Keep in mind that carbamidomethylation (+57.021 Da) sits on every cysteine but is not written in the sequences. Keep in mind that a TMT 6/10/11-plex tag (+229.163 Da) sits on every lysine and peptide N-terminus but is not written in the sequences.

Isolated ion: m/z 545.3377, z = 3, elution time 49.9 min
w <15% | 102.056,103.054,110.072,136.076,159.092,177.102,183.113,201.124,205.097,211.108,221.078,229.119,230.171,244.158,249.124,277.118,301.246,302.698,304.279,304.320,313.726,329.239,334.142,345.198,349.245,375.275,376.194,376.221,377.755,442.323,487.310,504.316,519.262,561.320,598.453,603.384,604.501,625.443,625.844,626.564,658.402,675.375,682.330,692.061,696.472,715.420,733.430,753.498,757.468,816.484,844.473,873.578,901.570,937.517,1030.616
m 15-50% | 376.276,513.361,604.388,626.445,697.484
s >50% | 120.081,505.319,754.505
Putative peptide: VLALAGFEVEK
Confidence: 0.99
Modified residues: only the fixed ones
Elemental formula: C71[13C]8H130N14[15N]2O20
Calculated monoisotopic mass: 1632.9856 Da
Error: +3.4 ppm
Matched intensity: 89%
Bond coverage: 10 of 10
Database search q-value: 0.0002
From protein: Protein LZIC (Lzic, Q5PQN7)
Species: Rattus norvegicus
Neutral mass: 1632.991 Da
Order not fixed by the main ion series: none
What each peak is:
immonium F 120.08
y2 505.32
b6 754.51
y1 376.28
y3 604.39
b4 626.45
b3 513.36
b5 697.48
y4 733.43
internal-GF-CO 177.10
cleaved tag 230.17
immonium E 102.06
b8 1030.62
internal-FE 277.12
b7 901.57
internal-GF 205.10
b2 442.32
y2-H2O 487.31
internal-EV-CO 201.12
y4-H2O 715.42
b1 329.24
a7 873.58
internal-FE-CO 249.12
internal-EV 229.12
y2-H2O++ 244.16
internal-GFE 334.14
internal-EV-H2O 211.11
a4 598.45
a1 301.25
y6 937.52
y3++ 302.70
y8++ 561.32

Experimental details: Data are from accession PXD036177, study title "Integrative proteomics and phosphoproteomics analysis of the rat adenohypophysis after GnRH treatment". In terms of species, the sample is from Rattus norvegicus. Recorded for this sample: material: adenohypophysis; multiplexed conditions: negative control and GnRH (gonadorelin) treated. Peptides were generated by digestion with trypsin. Instrument: Q Exactive HF; fragmentation: HCD.